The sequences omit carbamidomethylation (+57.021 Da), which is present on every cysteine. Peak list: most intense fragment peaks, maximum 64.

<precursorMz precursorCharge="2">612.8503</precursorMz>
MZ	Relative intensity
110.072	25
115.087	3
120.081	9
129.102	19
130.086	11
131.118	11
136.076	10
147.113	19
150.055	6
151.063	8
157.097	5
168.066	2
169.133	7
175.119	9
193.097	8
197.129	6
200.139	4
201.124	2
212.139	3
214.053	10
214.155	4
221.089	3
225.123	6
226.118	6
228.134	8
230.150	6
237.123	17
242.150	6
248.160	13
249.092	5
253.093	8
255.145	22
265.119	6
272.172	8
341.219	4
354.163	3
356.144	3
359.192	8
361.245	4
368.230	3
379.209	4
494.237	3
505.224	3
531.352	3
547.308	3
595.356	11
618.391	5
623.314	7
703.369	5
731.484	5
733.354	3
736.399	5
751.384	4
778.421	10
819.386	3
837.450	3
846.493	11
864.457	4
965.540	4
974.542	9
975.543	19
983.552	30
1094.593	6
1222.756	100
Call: LQHDLSGLLTK (99%)
Modifications: none; Calculated monoisotopic mass: 1223.6874 Da; Error: -1.1 ppm; Explained intensity: 31%; Order not shown by the fragments: L1-Q2, L5-S6, G7-L8
Fragment ions:
983.552: y9
110.072: immonium H
147.113: y1
129.102: y1-H2O
248.160: y2
130.086: y1-NH3
846.493: y8
242.150: b2
225.123: b2-NH3
1094.593: y10-NH3
230.150: y2-H2O
864.457: b8
379.209: b3
361.245: y3
965.540: y9-H2O
214.155: a2
547.308: y10-H2O²⁺
494.237: b4
531.352: y5

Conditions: Organisms in this study: Spodoptera frugiperda and Trichoplusia ni. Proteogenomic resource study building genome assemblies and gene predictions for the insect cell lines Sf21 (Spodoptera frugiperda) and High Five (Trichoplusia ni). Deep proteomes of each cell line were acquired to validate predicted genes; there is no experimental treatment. Recorded for this sample: strain: Sf21; material: cells; extract: tryptic peptides, high pH reversed-phase prefractionated; method: MaxQuant Andromeda peak list, HCD FTMS. Digest: trypsin. Peaks come from MaxQuant's processed lists, in which most multiply charged fragments are given as 1+.